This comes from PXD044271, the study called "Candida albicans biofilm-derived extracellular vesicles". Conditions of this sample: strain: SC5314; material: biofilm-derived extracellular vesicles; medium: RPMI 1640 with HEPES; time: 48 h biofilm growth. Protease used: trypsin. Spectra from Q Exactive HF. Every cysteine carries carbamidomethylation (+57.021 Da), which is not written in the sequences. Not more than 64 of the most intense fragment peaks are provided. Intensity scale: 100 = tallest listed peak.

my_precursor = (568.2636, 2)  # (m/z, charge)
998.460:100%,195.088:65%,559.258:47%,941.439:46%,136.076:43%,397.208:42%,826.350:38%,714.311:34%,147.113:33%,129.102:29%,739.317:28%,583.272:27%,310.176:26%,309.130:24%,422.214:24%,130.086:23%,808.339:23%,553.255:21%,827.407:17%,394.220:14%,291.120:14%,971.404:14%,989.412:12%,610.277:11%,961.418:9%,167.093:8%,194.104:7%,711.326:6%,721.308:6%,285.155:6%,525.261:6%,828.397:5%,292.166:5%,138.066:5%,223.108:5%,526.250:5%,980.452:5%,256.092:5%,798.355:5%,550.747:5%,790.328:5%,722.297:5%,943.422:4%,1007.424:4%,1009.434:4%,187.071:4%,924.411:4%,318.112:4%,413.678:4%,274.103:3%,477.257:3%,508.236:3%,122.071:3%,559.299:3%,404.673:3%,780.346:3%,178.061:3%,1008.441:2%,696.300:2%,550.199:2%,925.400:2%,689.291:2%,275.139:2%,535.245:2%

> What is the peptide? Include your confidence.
{"HGNIMGESYK": "99%"}

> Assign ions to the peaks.
- y1-H2O, 129.102
- y1-NH3, 130.086
- imm(Y), 136.076
- y1, 147.113
- a2, 167.093
- internal-GE, 187.071
- b2, 195.088
- internal-GES-H2O, 256.092
- internal-GES, 274.103
- internal-GNI, 285.155
- b3-H2O, 291.120
- y2-H2O, 292.166
- b3, 309.130
- y2, 310.176
- internal-MGE, 318.112
- a4, 394.220
- y3, 397.208
- b8-H2O++, 404.673
- b8++, 413.678
- b4, 422.214
- y4-H2O, 508.236
- a5, 525.261
- y4, 526.250
- b5-H2O, 535.245
- b5, 553.255
- precursor-H2O++, 559.258
- y5, 583.272
- b6, 610.277
- y6-H2O, 696.300
- a7, 711.326
- y6, 714.311
- b7-H2O, 721.308
- b7-NH3, 722.297
- b7, 739.317
- a8, 798.355
- b8-H2O, 808.339
- b8, 826.350
- y8-NH3, 924.411
- y8, 941.439
- a9, 961.418
- b9-H2O, 971.404
- y9-H2O, 980.452
- b9, 989.412
- y9, 998.460

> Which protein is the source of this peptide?
Cell surface Cu-only superoxide dismutase 5 (SOD5, Q5AD07), residues 118 to 127.